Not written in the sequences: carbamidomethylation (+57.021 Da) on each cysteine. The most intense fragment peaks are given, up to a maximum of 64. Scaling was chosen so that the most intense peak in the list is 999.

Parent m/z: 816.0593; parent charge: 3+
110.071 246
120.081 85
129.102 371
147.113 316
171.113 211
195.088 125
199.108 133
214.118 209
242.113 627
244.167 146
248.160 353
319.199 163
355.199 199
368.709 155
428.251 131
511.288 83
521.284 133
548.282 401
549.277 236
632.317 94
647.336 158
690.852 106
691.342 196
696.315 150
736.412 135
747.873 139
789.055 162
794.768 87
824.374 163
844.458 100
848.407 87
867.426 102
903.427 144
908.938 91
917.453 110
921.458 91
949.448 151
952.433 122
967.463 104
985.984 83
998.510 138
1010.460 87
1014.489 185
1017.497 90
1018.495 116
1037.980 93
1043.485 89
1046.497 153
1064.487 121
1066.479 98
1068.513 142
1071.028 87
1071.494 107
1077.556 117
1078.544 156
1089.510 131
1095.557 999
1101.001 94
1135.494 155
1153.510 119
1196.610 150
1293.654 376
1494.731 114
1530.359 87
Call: (+43.01)-N(+0.98)VLGHMQQGGSPTPFDRNFATK
Reliability: 0.95
Competing matches: none found
Elemental formula: C105H160N32O34S
Calculated monoisotopic mass: 2445.1495 Da
Explained intensity: 62%
Backbone bonds with an ion: 12 of 21
Source protein: ATP-dependent 6-phosphofructokinase, muscle type (PFKM, P08237)
Protein's organism: Homo sapiens
Observed mass: 2445.156 Da
Ion assignments:
147.11	y1
248.16	y2
319.20	y3
736.41	y6
368.71	y6^2
998.51	y8
1095.56	y9
548.28	y9^2
1196.61	y10
1293.65	y11
647.34	y11^2
690.85	y12^2
1494.73	y14
747.87	y14^2
696.32	b6
824.37	b7
952.43	b8
1066.48	b10
1153.51	b11
1064.49	b19^2
129.10	y1-H2O
1077.56	y9-H2O
1078.54	y9-NH3
867.43	y16-NH3^2
1135.49	b11-H2O
171.11	internal LG
195.09	internal GH
199.11	internal PT
242.11	internal GSP
110.07	Imm-H
120.08	Imm-F

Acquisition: Taxonomy: Homo sapiens. Recorded for this sample: clinical group: histologically normal; time: adult; material: frontal cortex; extract: basic reversed-phase peptide fractionation; method: basic reversed-phase fractionation, LTQ Orbitrap Elite; fraction: 03. For digestion, trypsin was used. Fragmentation = HCD.